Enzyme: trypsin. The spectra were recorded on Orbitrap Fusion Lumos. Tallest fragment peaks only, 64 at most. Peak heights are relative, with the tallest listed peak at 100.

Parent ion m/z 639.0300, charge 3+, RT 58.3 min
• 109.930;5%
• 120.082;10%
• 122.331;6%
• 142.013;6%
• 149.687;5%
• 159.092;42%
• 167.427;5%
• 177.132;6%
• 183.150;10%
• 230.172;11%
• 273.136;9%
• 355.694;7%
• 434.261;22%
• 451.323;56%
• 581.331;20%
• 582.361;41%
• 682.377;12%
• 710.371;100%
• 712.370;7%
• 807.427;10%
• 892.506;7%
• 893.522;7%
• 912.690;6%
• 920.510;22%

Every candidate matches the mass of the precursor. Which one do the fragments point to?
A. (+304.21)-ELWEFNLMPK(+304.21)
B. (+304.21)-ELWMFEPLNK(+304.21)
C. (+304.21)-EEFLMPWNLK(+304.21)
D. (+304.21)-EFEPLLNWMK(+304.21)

D = (+304.21)-EFEPLLNWMK(+304.21).

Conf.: secure
Fragment annotation:
m/z 120.082: immonium F
m/z 159.092: immonium W
m/z 434.261: b1
m/z 451.323: y1
m/z 581.331: b2
m/z 582.361: y2
m/z 682.377: a3
m/z 710.371: b3
m/z 807.427: b4
m/z 920.510: b5